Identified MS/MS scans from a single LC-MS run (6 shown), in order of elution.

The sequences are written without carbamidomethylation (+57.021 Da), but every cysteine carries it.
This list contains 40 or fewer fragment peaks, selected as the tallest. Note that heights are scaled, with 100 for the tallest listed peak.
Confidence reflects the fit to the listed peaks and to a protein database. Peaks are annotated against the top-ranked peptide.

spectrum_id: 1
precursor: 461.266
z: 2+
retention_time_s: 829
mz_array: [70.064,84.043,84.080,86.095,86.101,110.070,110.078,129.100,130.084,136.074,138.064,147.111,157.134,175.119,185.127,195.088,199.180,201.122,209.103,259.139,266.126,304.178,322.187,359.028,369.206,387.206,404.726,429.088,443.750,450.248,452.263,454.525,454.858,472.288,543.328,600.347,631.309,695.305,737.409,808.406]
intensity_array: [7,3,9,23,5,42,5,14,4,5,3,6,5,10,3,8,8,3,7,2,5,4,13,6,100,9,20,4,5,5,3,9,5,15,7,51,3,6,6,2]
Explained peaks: 175.119 (y(1)+); 472.288 (y(4)+); 543.328 (y(5)+); 600.347 (y(6)+); 737.409 (y(7)+); 369.206 (y(7)++); 404.726 (y(8)++); 185.127 (b(2)+); 322.187 (b(3)+); 450.248 (b(5)+); 259.139 (y(2)-NH3+); 304.178 (b(3)-H2O+); 157.134 (a(2)+); 452.263 (p-H2O++); 195.088 (internal HG); 201.122 (internal VT); 209.103 (internal AH); 266.126 (internal AHG); 70.064 (Imm-P); 86.095 (Imm-L/I); 110.070 (Imm-H)
Candidate peptides:
  LAHGAPVTR	0.99
Chemical formula: C40H68N14O11

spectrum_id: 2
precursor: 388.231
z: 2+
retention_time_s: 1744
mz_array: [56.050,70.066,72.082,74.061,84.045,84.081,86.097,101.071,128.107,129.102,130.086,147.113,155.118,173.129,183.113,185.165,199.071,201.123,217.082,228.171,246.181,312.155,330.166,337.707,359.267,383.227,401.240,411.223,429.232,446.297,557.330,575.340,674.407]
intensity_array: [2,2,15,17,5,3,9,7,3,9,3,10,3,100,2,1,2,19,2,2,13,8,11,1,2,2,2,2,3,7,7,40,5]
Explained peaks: 147.113 (y(1)+); 246.181 (y(2)+); 359.267 (y(3)+); 446.297 (y(4)+); 575.340 (y(5)+); 674.407 (y(6)+); 337.707 (y(6)++); 201.123 (b(2)+); 330.166 (b(3)+); 129.102 (y(1)-H2O+); 130.086 (y(1)-NH3+); 228.171 (y(2)-H2O+); 557.330 (y(5)-H2O+); 183.113 (b(2)-H2O+); 312.155 (b(3)-H2O+); 74.061 (a(1)+); 173.129 (a(2)+); 199.071 (internal ES-H2O); 217.082 (internal ES); 429.232 (internal VESI); 72.082 (Imm-V); 84.045 (Imm-E-H2O); 84.081 (Imm-K-NH3); 86.097 (Imm-L/I)
Candidate peptides:
  TVESIVK	0.99
Chemical formula: C34H62N8O12

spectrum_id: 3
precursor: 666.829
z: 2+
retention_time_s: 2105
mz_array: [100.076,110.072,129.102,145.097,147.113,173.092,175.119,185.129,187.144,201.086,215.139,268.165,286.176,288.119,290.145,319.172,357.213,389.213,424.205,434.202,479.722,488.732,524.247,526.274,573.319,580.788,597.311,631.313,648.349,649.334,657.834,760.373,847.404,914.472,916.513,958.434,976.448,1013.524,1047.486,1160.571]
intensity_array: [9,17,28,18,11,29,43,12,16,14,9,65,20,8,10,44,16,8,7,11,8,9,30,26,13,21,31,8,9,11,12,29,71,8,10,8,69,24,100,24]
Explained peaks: 175.119 (y(1)+); 290.145 (y(2)+); 389.213 (y(3)+); 526.274 (y(4)+); 597.311 (y(5)+); 760.373 (y(6)+); 847.404 (y(7)+); 424.205 (y(7)++); 976.448 (y(8)+); 488.732 (y(8)++); 1047.486 (y(9)+); 524.247 (y(9)++); 1160.571 (y(10)+); 580.788 (y(10)++); 631.313 (y(11)++); 173.092 (b(2)+); 286.176 (b(3)+); 357.213 (b(4)+); 958.434 (y(8)-H2O+); 479.722 (y(8)-H2O++); 268.165 (b(3)-H2O+); 145.097 (a(2)+); 185.129 (internal IA); 187.144 (internal TI-CO); 201.086 (internal AE); 215.139 (internal TI); 288.119 (internal AES); 110.072 (Imm-H)
Candidate peptides:
  ATIAESYAHVDR	0.99
Chemical formula: C57H89N17O20

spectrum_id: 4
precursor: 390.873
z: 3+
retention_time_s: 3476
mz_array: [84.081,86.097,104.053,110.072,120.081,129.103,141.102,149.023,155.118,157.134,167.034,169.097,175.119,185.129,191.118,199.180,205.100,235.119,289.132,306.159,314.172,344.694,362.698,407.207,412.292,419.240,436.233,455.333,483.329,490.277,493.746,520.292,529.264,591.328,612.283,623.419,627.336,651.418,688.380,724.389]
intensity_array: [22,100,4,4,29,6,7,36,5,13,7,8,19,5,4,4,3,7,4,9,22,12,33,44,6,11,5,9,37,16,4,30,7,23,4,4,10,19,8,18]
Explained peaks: 175.119 (y(1)+); 419.240 (y(3)+); 490.277 (y(4)+); 627.336 (y(5)+); 314.172 (y(5)++); 724.389 (y(6)+); 362.698 (y(6)++); 436.233 (y(7)++); 493.746 (y(8)++); 529.264 (y(9)++); 185.129 (b(2)+); 157.134 (a(2)+); 141.102 (internal AP-CO); 169.097 (internal AP); 235.119 (internal PH); 86.097 (Imm-L/I); 110.072 (Imm-H); 120.081 (Imm-F)
Candidate peptides:
  LADFPHAPFR	0.99
Chemical formula: C56H79N15O13
Looks chimeric with: KLGLAPAITMR (3+), giving 306.159 (y(2)+); 407.207 (y(3)+); 412.292 (b(4)+); 483.329 (b(5)+); 520.292 (y(4)+); 591.328 (y(5)+); 651.418 (b(7)+); 688.380 (y(6)+)

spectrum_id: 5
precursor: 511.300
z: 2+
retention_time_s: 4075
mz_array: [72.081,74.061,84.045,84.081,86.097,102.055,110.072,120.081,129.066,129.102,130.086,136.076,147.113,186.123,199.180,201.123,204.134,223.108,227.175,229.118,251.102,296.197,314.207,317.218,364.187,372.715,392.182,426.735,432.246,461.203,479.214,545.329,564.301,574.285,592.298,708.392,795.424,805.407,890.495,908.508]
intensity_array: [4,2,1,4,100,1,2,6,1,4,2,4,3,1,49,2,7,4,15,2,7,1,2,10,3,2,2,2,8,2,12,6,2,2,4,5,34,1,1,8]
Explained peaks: 147.113 (y(1)+); 204.134 (y(2)+); 317.218 (y(3)+); 432.246 (y(4)+); 545.329 (y(5)+); 708.392 (y(6)+); 795.424 (y(7)+); 908.508 (y(8)+); 227.175 (b(2)+); 314.207 (b(3)+); 129.102 (y(1)-H2O+); 130.086 (y(1)-NH3+); 186.123 (y(2)-H2O+); 890.495 (y(8)-H2O+); 296.197 (b(3)-H2O+); 199.180 (a(2)+); 201.123 (internal LS); 223.108 (internal SY-CO); 229.118 (internal ID); 251.102 (internal SY); 364.187 (internal LSY); 392.182 (internal YID); 479.214 (internal SYID); 84.081 (Imm-K-NH3); 86.097 (Imm-L/I); 136.076 (Imm-Y)
Candidate peptides:
  ILSYIDIGK	0.99
Chemical formula: C48H80N10O14

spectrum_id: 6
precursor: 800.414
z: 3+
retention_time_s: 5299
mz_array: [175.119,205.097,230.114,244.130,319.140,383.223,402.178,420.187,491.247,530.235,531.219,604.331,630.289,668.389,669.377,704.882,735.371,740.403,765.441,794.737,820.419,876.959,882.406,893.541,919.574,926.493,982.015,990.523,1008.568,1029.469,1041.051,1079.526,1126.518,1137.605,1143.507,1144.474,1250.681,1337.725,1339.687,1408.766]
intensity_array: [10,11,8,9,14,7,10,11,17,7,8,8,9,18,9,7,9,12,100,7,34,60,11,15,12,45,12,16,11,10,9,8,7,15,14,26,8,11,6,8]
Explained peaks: 175.119 (y(1)+); 668.389 (y(5)+); 765.441 (y(6)+); 383.223 (y(6)++); 893.541 (y(7)+); 1008.568 (y(8)+); 1137.605 (y(9)+); 1250.681 (y(10)+); 1337.725 (y(11)+); 1408.766 (y(12)+); 704.882 (y(12)++); 740.403 (y(13)++); 820.419 (y(14)++); 876.959 (y(15)++); 926.493 (y(16)++); 990.523 (y(17)++); 1041.051 (y(18)++); 205.097 (b(2)+); 319.140 (b(3)+); 420.187 (b(4)+); 982.015 (y(17)-NH3++); 402.178 (b(4)-H2O+); 530.235 (b(5)-H2O+); 531.219 (b(5)-NH3+); 630.289 (b(6)-NH3+); 794.737 (p-NH3+++); 230.114 (internal TQ); 244.130 (internal DK)
Candidate peptides:
  FGNTQVLCAASLEDKPPPWLR	0.99
Chemical formula: C108H167N29O31S

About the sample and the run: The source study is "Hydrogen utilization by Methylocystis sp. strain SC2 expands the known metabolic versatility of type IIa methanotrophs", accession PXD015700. Material from Methylocystis hydrogenophila was analysed. Experimental condition: strain: SC2; material: cells. Digestion protease: trypsin. Source instrument: Q Exactive.